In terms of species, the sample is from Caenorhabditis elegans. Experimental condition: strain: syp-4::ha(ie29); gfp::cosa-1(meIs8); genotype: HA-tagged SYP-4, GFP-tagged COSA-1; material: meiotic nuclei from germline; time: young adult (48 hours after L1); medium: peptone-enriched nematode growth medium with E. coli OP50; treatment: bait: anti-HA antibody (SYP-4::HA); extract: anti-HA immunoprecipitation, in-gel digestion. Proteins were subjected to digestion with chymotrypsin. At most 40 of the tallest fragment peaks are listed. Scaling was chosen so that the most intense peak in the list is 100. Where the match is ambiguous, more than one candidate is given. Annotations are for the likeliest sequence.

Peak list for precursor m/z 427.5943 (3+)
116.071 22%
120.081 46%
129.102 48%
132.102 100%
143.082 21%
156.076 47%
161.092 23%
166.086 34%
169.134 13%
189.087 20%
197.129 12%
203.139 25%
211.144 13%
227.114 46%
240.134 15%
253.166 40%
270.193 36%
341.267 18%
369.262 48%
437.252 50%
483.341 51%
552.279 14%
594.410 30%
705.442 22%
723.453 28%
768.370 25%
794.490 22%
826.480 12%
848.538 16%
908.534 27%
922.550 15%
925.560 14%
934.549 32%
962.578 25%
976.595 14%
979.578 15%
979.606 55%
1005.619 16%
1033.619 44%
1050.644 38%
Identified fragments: 132.102 -> y1, 203.139 -> y2, 253.166 -> b2-NH3, 270.193 -> b2, 341.267 -> a3, 369.262 -> b3, 594.410 -> b5, 705.442 -> b6-H2O, 723.453 -> b6, 908.534 -> b8
Peptide call: IRVPKEQGVAAL
Confidence: very high, 99%
Precursor mass error: -0.1 ppm
Explained intensity: 32%
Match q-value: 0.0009
Neutral mass: 1279.761 Da
Residues whose order the peaks leave open: I1-R2, P4-K5, Q7-G8, V9-A10